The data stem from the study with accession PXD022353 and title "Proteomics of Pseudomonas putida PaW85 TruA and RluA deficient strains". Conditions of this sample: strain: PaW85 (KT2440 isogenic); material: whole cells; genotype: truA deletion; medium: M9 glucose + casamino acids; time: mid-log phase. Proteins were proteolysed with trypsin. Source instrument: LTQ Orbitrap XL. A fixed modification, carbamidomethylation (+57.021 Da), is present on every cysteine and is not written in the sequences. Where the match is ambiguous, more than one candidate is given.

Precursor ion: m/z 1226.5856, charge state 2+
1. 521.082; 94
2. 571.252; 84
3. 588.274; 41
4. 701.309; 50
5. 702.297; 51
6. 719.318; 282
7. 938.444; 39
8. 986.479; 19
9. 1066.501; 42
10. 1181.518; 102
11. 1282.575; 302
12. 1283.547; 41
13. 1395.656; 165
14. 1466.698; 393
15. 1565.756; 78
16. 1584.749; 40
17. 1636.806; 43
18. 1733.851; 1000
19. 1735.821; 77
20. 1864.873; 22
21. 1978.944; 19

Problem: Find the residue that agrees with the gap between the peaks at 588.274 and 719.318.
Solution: Peak-to-peak difference 131.044; matches methionine (M), residue mass 131.040.

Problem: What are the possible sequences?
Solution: ALTGMNMPAVAITDQSNMCSLVK (confidence 0.99)

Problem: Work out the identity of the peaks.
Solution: {"1733.851": "y16", "1466.698": "y13", "1282.575": "y11", "719.318": "b7", "1395.656": "y12", "1181.518": "y10", "571.252": "b6-NH3", "1565.756": "y14", "702.297": "b7-NH3", "701.309": "b7-H2O", "1636.806": "y15", "1066.501": "y9", "588.274": "b6", "1584.749": "b16-NH3", "938.444": "y8", "1864.873": "y17", "1978.944": "y18", "986.479": "b10"}

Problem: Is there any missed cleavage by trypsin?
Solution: No site was missed.

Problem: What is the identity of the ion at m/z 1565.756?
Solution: m/z 1565.756 is identified as y14, representing the last 14 residues (VAITDQSNMCSLVK), charge 1+.

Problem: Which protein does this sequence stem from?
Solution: DNA polymerase III subunit alpha (dnaEA, Q88MG5), residues 29 to 51.